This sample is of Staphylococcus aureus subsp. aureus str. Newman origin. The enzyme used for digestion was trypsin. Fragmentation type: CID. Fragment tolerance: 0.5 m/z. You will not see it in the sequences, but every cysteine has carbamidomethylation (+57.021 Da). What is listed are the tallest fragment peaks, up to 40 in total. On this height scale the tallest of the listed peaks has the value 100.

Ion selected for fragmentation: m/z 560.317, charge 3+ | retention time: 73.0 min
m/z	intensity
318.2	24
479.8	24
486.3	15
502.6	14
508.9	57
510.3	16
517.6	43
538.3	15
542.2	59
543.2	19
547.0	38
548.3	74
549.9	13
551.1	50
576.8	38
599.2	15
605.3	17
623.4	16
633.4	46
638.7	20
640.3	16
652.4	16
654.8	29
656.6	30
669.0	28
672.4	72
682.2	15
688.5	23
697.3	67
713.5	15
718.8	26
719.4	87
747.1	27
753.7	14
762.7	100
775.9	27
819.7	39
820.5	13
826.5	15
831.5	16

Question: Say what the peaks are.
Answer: 318.2 [y2] | 826.5 [y6] | 576.8 [y9^2] | 633.4 [y10^2] | 669.0 [y11^2] | 719.4 [y12^2] | 775.9 [y13^2] | 510.3 [b5-NH3] | 623.4 [b6-H2O]

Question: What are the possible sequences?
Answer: QITALNIVNEK[+8.0142]EYK[+8.0142] (prob. 99%)

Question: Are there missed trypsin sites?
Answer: No missed cleavages.

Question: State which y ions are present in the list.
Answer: y2, y6, y9, y10, y11, y12 and y13.

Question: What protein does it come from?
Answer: Zinc metallopeptidase (NWMN_1371, A0A0H3K868), residues 187 to 200.

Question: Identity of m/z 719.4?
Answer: Assignment for m/z 719.4: y12^2, i.e. the last 12 residues (TALNIVNEKEYK), charge 2+.